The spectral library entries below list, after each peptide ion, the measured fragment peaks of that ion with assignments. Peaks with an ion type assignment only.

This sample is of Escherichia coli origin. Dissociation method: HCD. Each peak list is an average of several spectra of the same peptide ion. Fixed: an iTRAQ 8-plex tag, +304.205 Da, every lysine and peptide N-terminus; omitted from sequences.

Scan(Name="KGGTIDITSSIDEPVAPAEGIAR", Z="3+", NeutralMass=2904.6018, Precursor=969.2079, m_z=[141.10, 169.10, 169.13, 175.12, 197.13, 201.12, 268.17, 298.14, 305.21, 355.16, 357.20, 369.26, 416.26, 476.80, 590.86, 616.34, 647.40, 688.92, 696.37, 697.93, 713.40, 732.44, 737.51, 741.44, 775.95, 784.43, 784.96, 833.00, 883.50, 899.01, 962.53, 963.53, 980.55, 1091.59, 1109.60, 1180.71, 1224.62, 1337.71, 1424.74, 1511.78, 1612.82], relInt=[71, 41, 129, 145, 100, 39, 67, 40, 67, 38, 36, 96, 183, 85, 1000, 34, 214, 102, 57, 118, 353, 107, 90, 63, 192, 221, 59, 40, 83, 147, 53, 119, 642, 69, 212, 103, 315, 70, 62, 85, 64], label=["internal-AP-CO", "internal-AP", "internal-PV-CO", "y1+", "internal-PV", "internal-SI", "internal-PVA", "internal-PAE", "tag ion", "internal-PAEG", "y7++", "b1++", "y4+", "b4++", "b6++", "y6+", "b7++", "b8-H2O++", "y7-NH3+", "b8++", "y7+", "b9-H2O++", "b1+", "b9++", "b10-H2O++", "y8+", "b10++", "b11-NH3++", "y9+", "b12++", "y10-H2O+", "b13++", "y10+", "y11-H2O+", "y11+", "b6+", "y12+", "y13+", "y14+", "y15+", "y16+"])
Reliability: confident

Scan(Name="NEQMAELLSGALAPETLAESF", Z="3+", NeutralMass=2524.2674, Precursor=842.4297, m_z=[102.06, 104.05, 166.09, 169.10, 173.09, 185.13, 187.14, 199.11, 201.09, 201.12, 215.14, 216.10, 227.10, 235.11, 253.12, 286.18, 288.12, 298.14, 310.14, 314.17, 328.15, 329.19, 332.13, 399.19, 419.26, 441.24, 512.27, 548.30, 641.32, 676.36, 807.40, 878.44, 893.43, 979.48, 1007.48, 1120.56, 1233.65, 1448.74, 1632.86], relInt=[199, 173, 571, 44, 51, 71, 52, 104, 262, 43, 99, 64, 325, 65, 411, 45, 41, 51, 370, 52, 370, 41, 55, 55, 112, 117, 137, 110, 91, 362, 307, 254, 56, 49, 1000, 490, 93, 66, 47], label=["imm E", "imm M", "y1+", "internal-AP", "internal-AE-CO", "internal-AL", "internal-TL-CO", "internal-PE-CO", "internal-AE", "internal-LS", "internal-TL", "internal-SGA", "internal-PE", "y2-H2O+", "y2+", "internal-TLA", "internal-AES", "internal-APE", "internal-PET-H2O", "internal-AEL", "internal-PET", "internal-LSGA", "internal-MAE", "internal-APET", "b1+", "internal-PETL", "internal-PETLA", "b2+", "internal-PETLAE", "b3+", "b4+", "b5+", "y8+", "a6+", "b6+", "b7+", "b8+", "b11+", "b13+"])
Reliability: confident

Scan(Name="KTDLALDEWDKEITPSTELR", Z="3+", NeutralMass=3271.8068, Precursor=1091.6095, m_z=[159.09, 175.12, 288.20, 305.21, 477.30, 569.35, 683.41, 702.38, 737.51, 739.43, 786.41, 803.43, 898.50, 916.50, 953.58, 954.52, 955.01, 1045.56, 1365.81, 1477.83, 1484.30, 1484.83], relInt=[106, 924, 1000, 445, 148, 141, 327, 660, 176, 620, 174, 463, 176, 331, 362, 116, 151, 332, 273, 155, 109, 666], label=["imm W", "y1+", "y2+", "tag ion", "b3++", "b5++", "b7++", "y6+", "b1+", "y10++", "y7-NH3+", "y7+", "b10++", "y8+", "b3+", "y13++", "y13++ iso1", "y9+", "b7+", "y10+", "b18-H2O++", "b18-NH3++"])
Reliability: confident

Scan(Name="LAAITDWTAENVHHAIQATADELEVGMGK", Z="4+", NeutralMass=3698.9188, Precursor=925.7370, m_z=[101.07, 102.06, 104.05, 110.07, 145.10, 159.09, 173.09, 215.14, 243.14, 244.13, 245.08, 305.21, 316.12, 358.16, 418.30, 451.32, 489.34, 508.34, 560.37, 639.38, 673.46, 696.40, 726.06, 749.74, 795.47, 845.44, 888.46, 889.55, 932.50, 968.01, 1024.56, 1088.59, 1124.10, 1267.67, 1268.16], relInt=[138, 178, 225, 253, 155, 465, 94, 90, 156, 95, 161, 202, 78, 93, 321, 370, 186, 706, 268, 274, 180, 1000, 188, 138, 359, 305, 190, 281, 129, 183, 260, 172, 98, 99, 111], label=["imm Q", "imm E", "imm M", "imm H", "internal-TA-CO", "imm W", "internal-TA", "internal-IT", "internal-EL", "internal-ATA", "internal-DE", "tag ion", "internal-ADE", "internal-DEL", "b1+", "y1+", "b2+", "y2+", "b3+", "y3+", "b4+", "y4+", "b17+++", "b18+++", "y5+", "b21+++", "b22+++", "b6+", "b14++", "b15++", "b16++", "b17++", "b18++", "b21++", "b21++ iso1"])
Reliability: confident